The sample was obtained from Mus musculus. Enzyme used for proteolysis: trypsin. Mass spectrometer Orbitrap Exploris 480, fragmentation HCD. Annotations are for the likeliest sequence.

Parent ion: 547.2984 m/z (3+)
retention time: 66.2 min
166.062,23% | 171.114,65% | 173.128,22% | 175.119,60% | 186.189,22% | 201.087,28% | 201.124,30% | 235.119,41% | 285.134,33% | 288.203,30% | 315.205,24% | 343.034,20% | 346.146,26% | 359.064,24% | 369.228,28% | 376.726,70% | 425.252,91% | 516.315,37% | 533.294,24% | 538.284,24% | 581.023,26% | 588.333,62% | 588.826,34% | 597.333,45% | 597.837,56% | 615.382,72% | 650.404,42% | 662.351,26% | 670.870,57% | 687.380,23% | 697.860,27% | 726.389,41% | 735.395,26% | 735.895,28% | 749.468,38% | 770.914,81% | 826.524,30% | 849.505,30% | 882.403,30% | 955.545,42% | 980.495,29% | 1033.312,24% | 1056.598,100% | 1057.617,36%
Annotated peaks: [(315.205, "y3"), (826.524, "y7"), (955.545, "y8"), (1056.598, "y9"), (597.333, "y10^2"), (670.870, "y11^2"), (735.395, "y12^2"), (770.914, "y13^2"), (171.114, "b2"), (201.124, "y2-17"), (588.333, "y10-18^2"), (588.826, "y10-17^2"), (662.351, "y11-17^2"), (726.389, "y12-18^2"), (597.837, "y10^2+i"), (735.895, "y12^2+i")]
Interpretation: VAEFHTELERLPAK
Estimated confidence: firm
Mods: none
Precursor error: +0.3 ppm
Intensity explained: 43%
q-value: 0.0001
Protein match: 26S proteasome non-ATPase regulatory subunit 8 (Psmd8, Q9CX56)
Residues: 208-221
Taxon: Mus musculus
Neutral mass: 1638.873 Da
Residues the ladder does not order: L8-L11, P12-K14